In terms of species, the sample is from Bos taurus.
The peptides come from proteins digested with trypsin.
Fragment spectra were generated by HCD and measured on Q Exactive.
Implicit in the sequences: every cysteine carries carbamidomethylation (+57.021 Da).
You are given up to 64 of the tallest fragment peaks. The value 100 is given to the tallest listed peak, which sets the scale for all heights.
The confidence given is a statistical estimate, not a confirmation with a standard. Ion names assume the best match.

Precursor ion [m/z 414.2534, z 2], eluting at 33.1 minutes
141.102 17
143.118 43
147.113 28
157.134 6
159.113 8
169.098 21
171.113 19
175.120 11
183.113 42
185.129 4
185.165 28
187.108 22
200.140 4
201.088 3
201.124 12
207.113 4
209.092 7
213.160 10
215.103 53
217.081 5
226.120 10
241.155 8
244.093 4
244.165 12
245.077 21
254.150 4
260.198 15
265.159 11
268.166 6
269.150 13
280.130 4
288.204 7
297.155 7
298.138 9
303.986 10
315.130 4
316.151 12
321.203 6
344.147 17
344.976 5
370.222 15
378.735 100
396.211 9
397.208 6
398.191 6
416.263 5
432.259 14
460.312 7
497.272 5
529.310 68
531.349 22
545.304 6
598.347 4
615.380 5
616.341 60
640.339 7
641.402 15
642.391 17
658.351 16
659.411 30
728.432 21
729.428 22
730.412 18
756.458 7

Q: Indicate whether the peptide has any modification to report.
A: None to report.

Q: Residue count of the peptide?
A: Its length is 8 residues.

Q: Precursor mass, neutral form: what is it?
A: Neutral mass = 2 × (m/z − 1.00728) = 826.492 Da.

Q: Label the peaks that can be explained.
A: y1+ (147.113); y2+ (260.198); y4+ (460.312); y5+ (531.349); y6+ (659.411); y7+ (756.458); y7++ (378.735); b2+ (169.098); b3+ (297.155); y6-H2O+ (641.402); y6-NH3+ (642.391); y6-H2O++ (321.203); y7-NH3++ (370.222); b3-NH3+ (280.130); a2+ (141.102); internal PQASI (497.272)

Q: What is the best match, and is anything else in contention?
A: APQASILK (confidence 0.99)

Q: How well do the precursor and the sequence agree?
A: Calculated m/z 414.2529 implies an error of +1.2 ppm.

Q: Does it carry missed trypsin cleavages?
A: No missed sites.

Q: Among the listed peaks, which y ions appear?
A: y1, y2, y4, y5, y6 and y7.

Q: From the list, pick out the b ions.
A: b2 and b3.